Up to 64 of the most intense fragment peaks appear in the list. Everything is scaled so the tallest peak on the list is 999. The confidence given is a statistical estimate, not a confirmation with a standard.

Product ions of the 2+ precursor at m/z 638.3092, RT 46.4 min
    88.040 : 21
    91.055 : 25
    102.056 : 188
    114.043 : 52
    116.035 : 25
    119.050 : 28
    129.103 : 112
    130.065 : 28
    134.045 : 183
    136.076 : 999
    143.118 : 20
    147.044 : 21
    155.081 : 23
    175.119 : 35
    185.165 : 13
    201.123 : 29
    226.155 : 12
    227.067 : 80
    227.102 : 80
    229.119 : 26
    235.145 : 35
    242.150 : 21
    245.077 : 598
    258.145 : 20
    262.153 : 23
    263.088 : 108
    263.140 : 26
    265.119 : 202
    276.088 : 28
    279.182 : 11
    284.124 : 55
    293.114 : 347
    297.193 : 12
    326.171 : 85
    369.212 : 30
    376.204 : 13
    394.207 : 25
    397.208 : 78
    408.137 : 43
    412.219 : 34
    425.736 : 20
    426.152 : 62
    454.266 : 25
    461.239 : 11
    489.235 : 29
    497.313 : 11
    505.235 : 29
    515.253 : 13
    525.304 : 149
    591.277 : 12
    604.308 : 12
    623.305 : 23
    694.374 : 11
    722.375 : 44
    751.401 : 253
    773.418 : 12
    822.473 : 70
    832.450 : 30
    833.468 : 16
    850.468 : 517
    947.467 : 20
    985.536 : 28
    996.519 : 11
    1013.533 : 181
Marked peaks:
88.040,D immonium
102.056,E immonium
116.035,y1-H2O
134.045,y1
136.076,Y immonium
201.123,int(DL-CO)
226.155,b2
227.102,int(PE)
229.119,int(DL)
235.145,int(VY-CO)
245.077,y2-H2O
263.088,y2
263.140,int(VY)
265.119,int(YE-CO)
279.182,b3-H2O
284.124,int(PAD)
293.114,int(YE)
297.193,b3
326.171,int(DLP)
376.204,b7++
394.207,b4-H2O
397.208,int(PADL)
408.137,y3-H2O
412.219,b4
425.736,b8++
426.152,y3
489.235,int(PEVY)
497.313,a5
525.304,b5
623.305,int(PADLPE)
751.401,b7
822.473,a8
832.450,b8-H2O
850.468,b8
985.536,a9
1013.533,b9
First choice: KPADLPEVYED, probability 0.99
Modified residues: none; Chemical formula: C57H86N12O21; Mass error: +0.6 ppm; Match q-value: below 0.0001; Protein: Pyridoxal-5'-phosphate-dependent enzyme, beta subunit (Pden_3861, A1B8T3); Location: 333-343; Organism: Paracoccus denitrificans; Observed mass: 1274.604 Da

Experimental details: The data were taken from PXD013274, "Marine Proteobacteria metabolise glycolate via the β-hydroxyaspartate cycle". In terms of species, the sample is from Paracoccus denitrificans PD1222. Recorded for this sample: strain: PD1222; material: cells; time: mid-exponential phase; extract: SDS lysate, tryptic peptides (SP3). The protease used was trypsin. Spectra were acquired on Q Exactive.